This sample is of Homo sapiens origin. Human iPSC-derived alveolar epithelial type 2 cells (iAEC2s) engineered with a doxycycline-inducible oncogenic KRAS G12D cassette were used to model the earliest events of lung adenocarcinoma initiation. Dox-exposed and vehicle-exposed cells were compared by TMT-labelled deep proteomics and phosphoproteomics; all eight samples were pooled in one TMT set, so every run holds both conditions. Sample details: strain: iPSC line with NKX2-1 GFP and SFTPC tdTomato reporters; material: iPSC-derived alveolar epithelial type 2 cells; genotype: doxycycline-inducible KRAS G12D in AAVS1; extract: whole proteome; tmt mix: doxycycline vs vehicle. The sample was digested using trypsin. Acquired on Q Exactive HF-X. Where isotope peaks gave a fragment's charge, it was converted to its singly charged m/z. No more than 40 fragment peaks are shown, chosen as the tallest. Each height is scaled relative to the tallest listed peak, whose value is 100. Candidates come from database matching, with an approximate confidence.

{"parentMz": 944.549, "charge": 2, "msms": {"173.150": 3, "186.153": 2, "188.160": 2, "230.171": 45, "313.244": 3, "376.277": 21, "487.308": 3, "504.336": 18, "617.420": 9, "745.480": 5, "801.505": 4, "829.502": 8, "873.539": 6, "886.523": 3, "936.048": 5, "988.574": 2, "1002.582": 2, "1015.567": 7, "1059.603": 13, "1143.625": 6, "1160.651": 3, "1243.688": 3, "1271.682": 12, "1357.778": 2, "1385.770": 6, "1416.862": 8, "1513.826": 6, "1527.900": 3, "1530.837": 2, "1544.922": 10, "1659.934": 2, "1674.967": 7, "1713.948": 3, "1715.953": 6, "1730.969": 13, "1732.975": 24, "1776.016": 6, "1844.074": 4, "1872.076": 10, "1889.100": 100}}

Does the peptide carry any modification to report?
Yes, it is modified: a TMT 6/10/11-plex tag on K5 and a TMT 6/10/11-plex tag on K12.

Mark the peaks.
230.17 (whole tag) | 376.28 (y1) | 504.34 (y2) | 1059.60 (y7) | 1271.68 (b9) | 1544.92 (y9) | 617.42 (y3) | 1416.86 (y8) | 829.50 (b5) | 1015.57 (b7) | 1143.63 (b8) | 873.54 (y5) | 745.48 (y4) | 936.05 (prec-NH3 2+) | 801.51 (a5) | 1527.90 (y9-NH3) | 487.31 (y2-NH3) | 1243.69 (a9) | 886.52 (b6) | 1002.58 (y6)

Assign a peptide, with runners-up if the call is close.
LTEQK[TMT6plex]GEQQIQK[TMT6plex] (99%)

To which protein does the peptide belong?
FACT complex subunit SPT16 (SUPT16H, Q9Y5B9), residues 493 to 504.